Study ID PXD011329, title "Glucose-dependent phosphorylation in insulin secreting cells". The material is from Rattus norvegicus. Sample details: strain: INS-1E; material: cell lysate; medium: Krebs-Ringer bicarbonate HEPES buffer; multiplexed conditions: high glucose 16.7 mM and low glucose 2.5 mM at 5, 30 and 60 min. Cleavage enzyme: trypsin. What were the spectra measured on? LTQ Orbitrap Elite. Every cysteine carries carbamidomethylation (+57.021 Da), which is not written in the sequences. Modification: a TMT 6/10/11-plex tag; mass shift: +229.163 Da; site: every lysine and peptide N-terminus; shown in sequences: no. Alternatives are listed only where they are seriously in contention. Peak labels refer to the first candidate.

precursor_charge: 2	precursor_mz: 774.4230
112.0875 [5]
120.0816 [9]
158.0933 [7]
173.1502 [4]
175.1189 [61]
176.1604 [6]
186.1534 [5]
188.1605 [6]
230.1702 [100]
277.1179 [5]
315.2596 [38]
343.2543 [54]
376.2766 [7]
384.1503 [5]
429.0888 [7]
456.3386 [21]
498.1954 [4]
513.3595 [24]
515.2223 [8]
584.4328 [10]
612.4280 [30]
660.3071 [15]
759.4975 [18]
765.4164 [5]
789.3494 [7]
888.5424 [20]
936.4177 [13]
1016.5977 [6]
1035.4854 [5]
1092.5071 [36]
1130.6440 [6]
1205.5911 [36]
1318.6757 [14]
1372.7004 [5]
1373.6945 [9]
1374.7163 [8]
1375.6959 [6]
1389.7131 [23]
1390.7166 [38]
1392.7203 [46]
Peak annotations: {"intact tag": 230.1702, "y1": 175.1189, "b1": 343.2543, "a1": 315.2596, "y9": 1092.5071, "y10": 1205.5911, "b4": 612.4280, "b3": 513.3595, "b2": 456.3386, "b6": 888.5424, "b5": 759.4975, "y5": 660.3071, "y7": 936.4177, "a4": 584.4328, "immonium F": 120.0816, "y4-NH3": 515.2223, "y1-NH3": 158.0933, "y6": 789.3494, "b7": 1016.5977, "b8": 1130.6440, "y8": 1035.4854, "immonium R-NH3": 112.0875, "int(FE)": 277.1179, "parent-H2O++": 765.4164}
Likeliest peptide: LLGVFEQNQDR - 99%
Modified residues: only the fixed ones
Calculated monoisotopic mass: 1546.8306 Da
Backbone bonds with an ion: 9 of 10
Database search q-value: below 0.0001
Observed mass: 1546.831 Da
Order not fixed by the main ion series: Q9-D10